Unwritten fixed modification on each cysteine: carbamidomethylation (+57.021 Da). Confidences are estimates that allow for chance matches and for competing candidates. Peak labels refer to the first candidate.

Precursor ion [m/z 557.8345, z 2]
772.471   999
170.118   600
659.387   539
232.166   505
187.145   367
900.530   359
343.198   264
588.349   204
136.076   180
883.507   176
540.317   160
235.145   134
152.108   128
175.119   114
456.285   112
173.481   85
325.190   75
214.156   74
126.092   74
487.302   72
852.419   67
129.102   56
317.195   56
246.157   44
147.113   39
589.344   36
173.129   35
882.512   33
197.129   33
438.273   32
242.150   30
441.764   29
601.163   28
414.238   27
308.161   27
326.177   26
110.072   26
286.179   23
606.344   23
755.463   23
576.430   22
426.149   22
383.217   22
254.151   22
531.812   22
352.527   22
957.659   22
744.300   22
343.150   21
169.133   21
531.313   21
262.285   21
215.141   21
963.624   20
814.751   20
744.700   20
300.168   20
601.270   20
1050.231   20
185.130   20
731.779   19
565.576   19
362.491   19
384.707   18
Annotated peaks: {"772.47": "y6", "187.15": "a2", "900.53": "y7", "343.20": "b3", "588.35": "y4", "883.51": "y7-NH3", "175.12": "y1", "456.29": "int(IQK(+86.04))", "325.19": "b3-H2O", "214.16": "int(IQ-CO)", "246.16": "y2", "197.13": "b2-H2O", "242.15": "int(IQ)", "414.24": "b4", "286.18": "int(K(+86.04)A)", "215.14": "b2", "185.13": "int(AI)"}
Best match: LTQAIQK(+86.04)AR [90%]
PTMs: hydroxyisobutyrylation on K7
Elemental formula: C48H87N15O15
Precursor mass error: +3.4 ppm
Protein match: Small ribosomal subunit protein mS40 (Mrps18b, Q99N84)
Precursor neutral mass: 1113.654 Da
Order not shown by the fragments: L1-T2, Q6-K7

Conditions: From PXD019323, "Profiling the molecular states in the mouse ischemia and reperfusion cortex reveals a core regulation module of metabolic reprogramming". The sample under study is from Mus musculus. Proteins were cut into peptides with trypsin. Instrument = Q Exactive Plus; fragmentation = HCD.